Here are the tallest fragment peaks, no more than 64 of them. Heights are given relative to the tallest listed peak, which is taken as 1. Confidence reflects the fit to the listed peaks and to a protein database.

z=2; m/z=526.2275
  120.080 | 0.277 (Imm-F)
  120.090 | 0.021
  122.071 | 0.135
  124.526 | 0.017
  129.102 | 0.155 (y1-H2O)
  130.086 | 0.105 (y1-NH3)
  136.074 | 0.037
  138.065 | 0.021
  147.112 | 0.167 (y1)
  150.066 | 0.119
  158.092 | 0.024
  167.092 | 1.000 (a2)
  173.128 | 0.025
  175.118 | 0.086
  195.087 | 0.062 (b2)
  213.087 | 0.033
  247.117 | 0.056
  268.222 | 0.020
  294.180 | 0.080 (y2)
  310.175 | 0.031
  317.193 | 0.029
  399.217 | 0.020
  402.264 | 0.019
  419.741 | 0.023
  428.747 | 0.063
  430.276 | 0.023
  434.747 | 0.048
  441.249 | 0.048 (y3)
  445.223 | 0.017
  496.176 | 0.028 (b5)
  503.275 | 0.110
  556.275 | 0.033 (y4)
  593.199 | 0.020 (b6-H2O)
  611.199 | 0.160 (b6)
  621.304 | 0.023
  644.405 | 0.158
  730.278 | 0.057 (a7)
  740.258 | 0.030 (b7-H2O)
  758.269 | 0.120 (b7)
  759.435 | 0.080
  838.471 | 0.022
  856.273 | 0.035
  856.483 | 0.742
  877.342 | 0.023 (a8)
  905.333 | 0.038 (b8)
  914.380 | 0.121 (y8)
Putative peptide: HGGEDDFFK
Match probability: 99%
Monoisotopic mass: 1050.4407 Da | Precursor mass error: -0.2 ppm | Share of listed intensity explained: 55% | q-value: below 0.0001 | Source protein: Vacuolar protein-sorting-associated protein 36 (vps-36, Q19519) | Position in protein: 112-120 | Protein's organism: Caenorhabditis elegans

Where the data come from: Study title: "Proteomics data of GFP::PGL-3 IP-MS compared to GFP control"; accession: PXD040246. Sample from Caenorhabditis elegans. The sample: material: embryos; treatment: heat stress (26 °C); extract: GFP-Trap immunoprecipitation. The protease used was trypsin. Precursors were fragmented using HCD; instrument: Orbitrap Exploris 480.